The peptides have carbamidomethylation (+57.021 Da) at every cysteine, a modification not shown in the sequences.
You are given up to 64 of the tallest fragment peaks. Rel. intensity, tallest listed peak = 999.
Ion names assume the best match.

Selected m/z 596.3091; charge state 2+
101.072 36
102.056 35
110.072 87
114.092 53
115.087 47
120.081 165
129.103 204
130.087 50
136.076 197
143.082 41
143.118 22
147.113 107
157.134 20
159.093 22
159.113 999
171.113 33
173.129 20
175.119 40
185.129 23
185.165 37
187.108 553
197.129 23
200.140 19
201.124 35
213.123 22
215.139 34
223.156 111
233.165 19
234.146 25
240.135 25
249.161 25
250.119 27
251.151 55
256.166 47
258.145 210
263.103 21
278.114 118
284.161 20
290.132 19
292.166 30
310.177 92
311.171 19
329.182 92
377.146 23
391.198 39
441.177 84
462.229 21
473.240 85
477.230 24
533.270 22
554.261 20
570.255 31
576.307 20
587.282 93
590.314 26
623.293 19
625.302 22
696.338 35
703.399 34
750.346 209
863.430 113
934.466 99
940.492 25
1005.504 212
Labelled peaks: y1 = 147.113, y2 = 310.177, y3 = 473.240, y4 = 587.282, y5 = 750.346, y6 = 863.430, y7 = 934.466, y8 = 1005.504, b2 = 187.108, b3 = 258.145, b4 = 329.182, y1-H2O = 129.103, y1-NH3 = 130.087, y2-H2O = 292.166, y4-NH3 = 570.255, b3-H2O = 240.135, b4-H2O = 311.171, a2 = 159.113, internal-AA-CO = 115.087, internal-AA = 143.082, internal-VA-CO = 143.118, internal-AI-CO = 157.134, internal-VA = 171.113, internal-AI = 185.129, internal-YN-CO = 250.119, internal-AAI = 256.166, internal-YN = 278.114, internal-IYN = 391.198, internal-YNY = 441.177, internal-IYNY = 554.261, immonium Y = 136.076
Rank 1: SVAAIYNYYK
Posterior probability: 0.99
Elemental formula: C57H82N12O16
Calculated mass: 1190.5972 Da
Explained intensity: 77%
Cleavages seen: 8 of 9
Measured neutral mass: 1190.604 Da
Stretches of unproven order: S1-V2

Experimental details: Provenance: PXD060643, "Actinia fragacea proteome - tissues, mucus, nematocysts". The sample originates from Actinia fragacea. Recorded for this sample: extract: SDT buffer protein extract, trypsin digest. Digestion: trypsin. Measured on Q Exactive HF (HCD).